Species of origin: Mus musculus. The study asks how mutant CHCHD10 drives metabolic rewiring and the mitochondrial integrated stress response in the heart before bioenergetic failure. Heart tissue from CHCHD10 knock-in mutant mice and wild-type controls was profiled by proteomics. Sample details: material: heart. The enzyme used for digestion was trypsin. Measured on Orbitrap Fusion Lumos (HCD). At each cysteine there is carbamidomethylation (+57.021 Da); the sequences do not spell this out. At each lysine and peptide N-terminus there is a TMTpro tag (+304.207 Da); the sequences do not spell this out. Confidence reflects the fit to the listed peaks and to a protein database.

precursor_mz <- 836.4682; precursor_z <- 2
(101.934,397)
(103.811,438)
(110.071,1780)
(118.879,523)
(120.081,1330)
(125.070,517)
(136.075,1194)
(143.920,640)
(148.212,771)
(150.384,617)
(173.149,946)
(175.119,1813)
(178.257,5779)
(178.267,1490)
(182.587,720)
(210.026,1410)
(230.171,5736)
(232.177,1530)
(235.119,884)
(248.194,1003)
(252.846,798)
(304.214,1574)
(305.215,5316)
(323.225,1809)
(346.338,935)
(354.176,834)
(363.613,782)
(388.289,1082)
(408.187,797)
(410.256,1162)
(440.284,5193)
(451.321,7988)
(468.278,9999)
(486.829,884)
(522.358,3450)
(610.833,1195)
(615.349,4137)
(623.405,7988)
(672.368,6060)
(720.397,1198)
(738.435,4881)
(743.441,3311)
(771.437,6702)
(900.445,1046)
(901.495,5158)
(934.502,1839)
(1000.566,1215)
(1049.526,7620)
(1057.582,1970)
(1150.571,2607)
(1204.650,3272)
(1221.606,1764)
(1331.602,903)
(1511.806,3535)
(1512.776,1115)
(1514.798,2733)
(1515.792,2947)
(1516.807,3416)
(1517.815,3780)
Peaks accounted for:
y1 +K	451.32
y2 +A	522.36
y3 +T	623.41
y4 +D	738.44
y5 +Y	901.50
y6 +V	1000.57
y7 +G	1057.58
y8 +F	1204.65
b1 +Y	468.28
b2 +F	615.35
b3 +G	672.37
b4 +V	771.44
b5 +Y	934.50
b6 +D	1049.53
b7 +T	1150.57
b8 +A	1221.61
a1	440.28
a4	743.44
Imm-F	120.08
Imm-Y	136.08
whole tag	305.22
First choice: YFGVYDTAK, 0.99
Formula: C67[13C]14H120N12[15N]4O21; Monoisotopic mass: 1670.9165 Da; Precursor error: +3.2 ppm; Bonds covered: 8 of 8; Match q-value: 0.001; Source protein: ADP/ATP translocase 1 (Slc25a4, P48962); Position in protein: 191-199; Organism: Mus musculus; Measured neutral mass: 1670.922 Da; Cleavage: one end was not made by the enzyme